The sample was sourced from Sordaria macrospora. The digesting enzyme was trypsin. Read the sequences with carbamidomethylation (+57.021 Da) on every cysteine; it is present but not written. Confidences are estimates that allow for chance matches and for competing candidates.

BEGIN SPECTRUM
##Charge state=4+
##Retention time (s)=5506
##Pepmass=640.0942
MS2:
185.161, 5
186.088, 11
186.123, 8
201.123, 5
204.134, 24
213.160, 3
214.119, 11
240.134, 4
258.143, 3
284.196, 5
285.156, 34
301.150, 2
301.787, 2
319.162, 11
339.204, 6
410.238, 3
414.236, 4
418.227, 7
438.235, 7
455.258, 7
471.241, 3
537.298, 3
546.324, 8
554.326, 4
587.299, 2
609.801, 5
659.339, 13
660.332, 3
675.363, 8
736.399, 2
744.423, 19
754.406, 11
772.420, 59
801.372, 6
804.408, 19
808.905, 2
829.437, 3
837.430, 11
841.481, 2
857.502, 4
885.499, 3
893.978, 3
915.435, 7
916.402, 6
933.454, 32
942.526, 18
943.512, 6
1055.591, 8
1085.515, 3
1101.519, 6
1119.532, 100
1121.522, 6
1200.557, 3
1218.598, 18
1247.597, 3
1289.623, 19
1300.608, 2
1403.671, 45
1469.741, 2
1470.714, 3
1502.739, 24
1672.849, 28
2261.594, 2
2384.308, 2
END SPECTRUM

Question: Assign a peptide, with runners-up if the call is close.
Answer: GKDLTSGLLGLVNAVWEEEKVDGK
Confidence: confident

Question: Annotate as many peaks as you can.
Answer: 186.088 (internal NA) | 186.123 (b(2)) | 204.134 (y(2)) | 213.160 (internal LV) | 214.119 (internal VN) | 258.143 (b(5)++) | 284.196 (internal GLL) | 285.156 (internal VNA) | 301.150 (b(3)) | 319.162 (y(3)) | 414.236 (b(4)) | 418.227 (y(4)) | 546.324 (y(5)) | 609.801 (y(10)++) | 659.339 (b(7)) | 675.363 (y(6)) | 744.423 (a(8)) | 754.406 (b(8)-H2O) | 772.420 (b(8)) | 804.408 (y(7)) | 857.502 (a(9)) | 885.499 (b(9)) | 915.435 (y(8)-H2O) | 933.454 (y(8)) | 942.526 (b(10)) | 1055.591 (b(11)) | 1101.519 (y(9)-H2O) | 1119.532 (y(9)) | 1218.598 (y(10)) | 1289.623 (y(11)) | 1403.671 (y(12)) | 1502.739 (y(13)) | 1672.849 (y(15))

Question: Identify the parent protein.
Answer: Nap family protein (SMACR_02618, A0A8S9A0E1), residues 147 to 170.

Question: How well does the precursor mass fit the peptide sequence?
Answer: The calculated m/z is 640.0932, so the error is +1.6 ppm.

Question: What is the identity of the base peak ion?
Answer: That's y(9) at m/z 1119.532, in other words the last 9 residues (WEEEKVDGK), charge 1+.

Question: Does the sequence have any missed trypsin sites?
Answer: 2, located after K2 and K20.